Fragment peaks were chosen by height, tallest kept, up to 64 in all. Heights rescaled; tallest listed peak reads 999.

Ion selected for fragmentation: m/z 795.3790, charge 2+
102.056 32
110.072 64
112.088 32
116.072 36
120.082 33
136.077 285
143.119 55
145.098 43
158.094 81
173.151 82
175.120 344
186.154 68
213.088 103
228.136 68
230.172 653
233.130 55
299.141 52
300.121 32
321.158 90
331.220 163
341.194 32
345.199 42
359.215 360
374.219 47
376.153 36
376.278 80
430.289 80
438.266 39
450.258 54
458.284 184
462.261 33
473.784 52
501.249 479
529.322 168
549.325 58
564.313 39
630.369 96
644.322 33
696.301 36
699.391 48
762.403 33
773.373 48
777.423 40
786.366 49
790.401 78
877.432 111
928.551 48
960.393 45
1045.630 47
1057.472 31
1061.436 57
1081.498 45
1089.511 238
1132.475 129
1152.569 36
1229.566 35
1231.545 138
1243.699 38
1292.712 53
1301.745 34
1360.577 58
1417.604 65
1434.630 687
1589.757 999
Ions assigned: 175.120 (y1+), 501.249 (y3+), 960.393 (y7+), 1061.436 (y8+), 1132.475 (y9+), 1231.545 (y10+), 359.215 (b1+), 458.284 (b2+), 529.322 (b3+), 630.369 (b4+), 790.401 (b5+), 877.432 (b6+), 1089.511 (b8+), 158.094 (y1-NH3+), 321.158 (y2-NH3+), 696.301 (y5-NH3+), 331.220 (a1+), 430.289 (a2+), 762.403 (a5+), 1589.757 (prec+), 213.088 (int. PD), 300.121 (int. SPD), 376.153 (int. PDY), 102.056 (immonium E), 112.088 (immonium R-NH3), 136.077 (immonium Y), 230.172 (tag ion)
What it could be: {"(+229.16)-EVATC(+57.02)SPDYYR": 0.99}
Mods: a TMT 6/10/11-plex tag on the N-terminus and carbamidomethylation on C5; Formula: C66[13C]4H105N16[15N]O23S; Calculated mass: 1588.7394 Da; Share of listed intensity explained: 68%; Bond coverage: 8 of 10; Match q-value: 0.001; Protein match: Leucine--tRNA ligase (leuS, Q0K707); Residues: 600-610; Species: Cupriavidus necator; Measured neutral mass: 1588.743 Da; Residues whose order the peaks leave open: P7-D8

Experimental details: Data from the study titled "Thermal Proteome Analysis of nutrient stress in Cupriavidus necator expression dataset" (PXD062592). Species of origin: Cupriavidus necator H16. Digestion: trypsin. MS instrument: Q Exactive. Multiply charged fragments may be listed at their singly charged m/z, since the data were charge-deconvoluted.